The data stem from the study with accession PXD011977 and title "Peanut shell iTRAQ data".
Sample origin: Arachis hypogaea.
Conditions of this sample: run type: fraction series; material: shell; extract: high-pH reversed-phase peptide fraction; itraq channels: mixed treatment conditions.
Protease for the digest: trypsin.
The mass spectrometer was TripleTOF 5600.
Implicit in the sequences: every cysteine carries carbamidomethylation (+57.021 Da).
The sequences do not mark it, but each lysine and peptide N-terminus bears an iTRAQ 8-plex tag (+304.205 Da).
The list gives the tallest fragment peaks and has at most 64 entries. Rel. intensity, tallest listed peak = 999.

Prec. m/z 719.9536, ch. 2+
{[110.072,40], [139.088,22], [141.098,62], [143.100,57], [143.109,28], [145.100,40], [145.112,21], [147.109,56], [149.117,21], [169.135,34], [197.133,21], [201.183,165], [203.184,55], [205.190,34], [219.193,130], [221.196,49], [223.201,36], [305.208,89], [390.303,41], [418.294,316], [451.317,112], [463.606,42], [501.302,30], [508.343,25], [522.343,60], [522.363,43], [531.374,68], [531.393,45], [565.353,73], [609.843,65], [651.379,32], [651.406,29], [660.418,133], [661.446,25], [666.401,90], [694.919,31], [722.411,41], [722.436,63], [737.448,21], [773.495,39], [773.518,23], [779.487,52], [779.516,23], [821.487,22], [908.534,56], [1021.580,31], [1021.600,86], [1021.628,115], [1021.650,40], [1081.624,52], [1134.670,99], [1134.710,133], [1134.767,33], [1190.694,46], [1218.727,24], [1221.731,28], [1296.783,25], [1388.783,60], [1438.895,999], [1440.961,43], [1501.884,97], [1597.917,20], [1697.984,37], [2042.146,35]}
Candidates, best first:
  IIEITGGK | 0.80
  LLEITGGK | 0.20
Observed mass: 1437.893 Da
Assigned peaks under the best match: y1+ at 451.317 | y2+ at 508.343 | y3+ at 565.353 | y4+ at 666.401 | y5+ at 779.487 | y6+ at 908.534 | y7+ at 1021.628 | b1+ at 418.294 | b2+ at 531.374 | b3+ at 660.418 | b4+ at 773.518 | a1+ at 390.303 | p+ at 1438.895